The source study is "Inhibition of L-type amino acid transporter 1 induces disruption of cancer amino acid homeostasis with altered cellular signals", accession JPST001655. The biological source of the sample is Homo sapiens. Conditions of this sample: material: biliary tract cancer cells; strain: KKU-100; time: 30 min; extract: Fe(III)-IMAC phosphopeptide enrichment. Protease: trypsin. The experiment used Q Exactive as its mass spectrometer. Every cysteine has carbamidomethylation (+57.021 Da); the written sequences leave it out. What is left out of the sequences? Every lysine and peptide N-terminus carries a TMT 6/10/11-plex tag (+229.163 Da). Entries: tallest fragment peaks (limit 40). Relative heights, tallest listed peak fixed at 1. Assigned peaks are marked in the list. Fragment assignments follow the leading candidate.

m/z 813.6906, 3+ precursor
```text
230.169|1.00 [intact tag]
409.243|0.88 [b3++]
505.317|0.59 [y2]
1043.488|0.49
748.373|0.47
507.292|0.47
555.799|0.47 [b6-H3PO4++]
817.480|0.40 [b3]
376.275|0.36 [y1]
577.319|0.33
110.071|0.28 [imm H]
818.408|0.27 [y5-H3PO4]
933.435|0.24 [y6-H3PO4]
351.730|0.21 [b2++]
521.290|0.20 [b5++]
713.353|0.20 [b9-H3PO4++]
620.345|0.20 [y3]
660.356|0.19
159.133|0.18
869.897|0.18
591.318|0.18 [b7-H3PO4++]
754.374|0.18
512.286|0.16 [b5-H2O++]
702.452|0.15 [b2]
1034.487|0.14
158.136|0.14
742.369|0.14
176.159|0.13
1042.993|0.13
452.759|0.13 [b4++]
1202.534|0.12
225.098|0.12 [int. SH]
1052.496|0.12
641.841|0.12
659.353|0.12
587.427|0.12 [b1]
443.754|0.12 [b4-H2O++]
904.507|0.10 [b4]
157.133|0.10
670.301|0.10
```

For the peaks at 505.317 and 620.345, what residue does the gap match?
Between the peaks lies a gap of 115.028, matching aspartate (D), for which the residue mass is 115.027.

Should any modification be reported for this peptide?
Yes, it has phosphorylation on S6 and phosphorylation on S10.

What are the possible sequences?
KDDSHS(+79.97)AEDS(+79.97)EDEK
P(correct): 98%

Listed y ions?
y1, y2 and y3.